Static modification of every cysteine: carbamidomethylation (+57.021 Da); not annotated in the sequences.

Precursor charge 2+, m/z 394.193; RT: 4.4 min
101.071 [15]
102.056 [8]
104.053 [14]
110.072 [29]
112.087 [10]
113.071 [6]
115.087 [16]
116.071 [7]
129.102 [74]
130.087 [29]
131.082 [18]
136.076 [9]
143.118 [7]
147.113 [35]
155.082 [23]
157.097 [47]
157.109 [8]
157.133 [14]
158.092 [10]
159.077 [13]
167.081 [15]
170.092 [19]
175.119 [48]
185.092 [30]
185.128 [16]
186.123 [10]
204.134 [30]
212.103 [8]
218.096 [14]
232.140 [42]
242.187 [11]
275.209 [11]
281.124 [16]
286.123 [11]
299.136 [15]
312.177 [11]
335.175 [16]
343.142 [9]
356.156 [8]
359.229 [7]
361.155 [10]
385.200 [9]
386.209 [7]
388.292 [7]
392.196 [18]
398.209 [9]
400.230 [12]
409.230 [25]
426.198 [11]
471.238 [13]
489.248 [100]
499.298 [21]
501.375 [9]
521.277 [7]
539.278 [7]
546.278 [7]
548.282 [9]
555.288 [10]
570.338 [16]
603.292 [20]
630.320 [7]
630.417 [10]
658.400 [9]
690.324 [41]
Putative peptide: PSNPGMGK
P(correct): 99%
Formula: C32H54N10O11S
Matched intensity: 47%
Bond coverage: 7 of 7
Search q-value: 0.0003
From protein: Uncharacterized protein (CHLRE_03g161550v5, A8IFZ1)
Taxon: Chlamydomonas reinhardtii
Ion assignments:
mz,ion
147.11,y1+
204.13,y2+
335.18,y3+
392.20,y4+
489.25,y5+
603.29,y6+
690.32,y7+
185.09,b2+
299.14,b3+
129.10,y1-H2O+
130.09,y1-NH3+
186.12,y2-H2O+
167.08,b2-H2O+
281.12,b3-H2O+
157.10,a2+
286.12,internal PGM
343.14,internal PGMG
356.16,internal SNPG
104.05,Imm-M

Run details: The origin of the sample is Chlamydomonas reinhardtii. Recorded for this sample: strain: 21gr (CC-1690, mt+); genotype: wild type; material: cilia. Proteolysis was carried out with trypsin. Instrument: Q Exactive HF; fragmentation: HCD.